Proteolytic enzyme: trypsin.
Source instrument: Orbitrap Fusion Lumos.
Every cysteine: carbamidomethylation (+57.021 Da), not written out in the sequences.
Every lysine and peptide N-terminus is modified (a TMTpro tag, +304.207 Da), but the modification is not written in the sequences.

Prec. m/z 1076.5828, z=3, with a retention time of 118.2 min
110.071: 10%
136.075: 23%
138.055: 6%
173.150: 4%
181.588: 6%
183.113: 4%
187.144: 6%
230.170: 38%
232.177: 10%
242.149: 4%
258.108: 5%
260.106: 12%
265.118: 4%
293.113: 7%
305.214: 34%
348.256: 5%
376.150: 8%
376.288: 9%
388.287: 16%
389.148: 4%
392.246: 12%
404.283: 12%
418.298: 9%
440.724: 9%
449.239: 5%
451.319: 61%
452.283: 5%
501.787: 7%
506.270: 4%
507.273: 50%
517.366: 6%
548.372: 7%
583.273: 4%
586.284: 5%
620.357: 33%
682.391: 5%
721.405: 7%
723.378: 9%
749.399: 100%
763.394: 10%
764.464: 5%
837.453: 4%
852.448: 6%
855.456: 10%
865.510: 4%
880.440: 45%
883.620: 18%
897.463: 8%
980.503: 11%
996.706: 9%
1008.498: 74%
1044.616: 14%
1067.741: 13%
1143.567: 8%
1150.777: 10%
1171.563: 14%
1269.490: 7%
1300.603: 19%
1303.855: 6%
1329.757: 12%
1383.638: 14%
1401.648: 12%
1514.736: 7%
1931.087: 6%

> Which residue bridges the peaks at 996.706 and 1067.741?
The spacing comes out at 71.035. That corresponds to alanine (A), residue mass 71.037.

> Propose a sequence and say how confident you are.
{"SDLEMQYETLQEELM(+15.99)ALKK": "confident"}

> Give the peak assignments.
[(749.399, "b4"), (1008.498, "b6"), (451.319, "y1"), (507.273, "b2"), (880.440, "b5"), (305.214, "whole tag"), (620.357, "b3"), (136.075, "immonium Y"), (1300.603, "b8"), (883.620, "y2"), (1383.638, "b9-H2O"), (1171.563, "b7"), (1067.741, "y4"), (392.246, "b1"), (1401.648, "b9"), (260.106, "int. MQ"), (980.503, "a6"), (1150.777, "y5-CH4SO"), (996.706, "y3"), (1143.567, "a7"), (293.113, "int. YE"), (1514.736, "b10"), (721.405, "a4"), (852.448, "a5"), (764.464, "int. M(+15.99)ALK"), (258.108, "int. QE"), (265.118, "int. YE-CO"), (242.149, "int. LQ"), (389.148, "int. EMQ")]

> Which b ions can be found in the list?
b1, b2, b3, b4, b5, b6, b7, b8, b9 and b10.

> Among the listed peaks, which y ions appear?
y1, y2, y3 and y4.

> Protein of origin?
Keratin, type I cytoskeletal 9 (KRT9, P35527, Homo sapiens), residues 272 to 290.

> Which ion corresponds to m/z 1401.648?
What appears at m/z 1401.648 is b9, namely the first 9 residues (SDLEMQYET), charge 1+.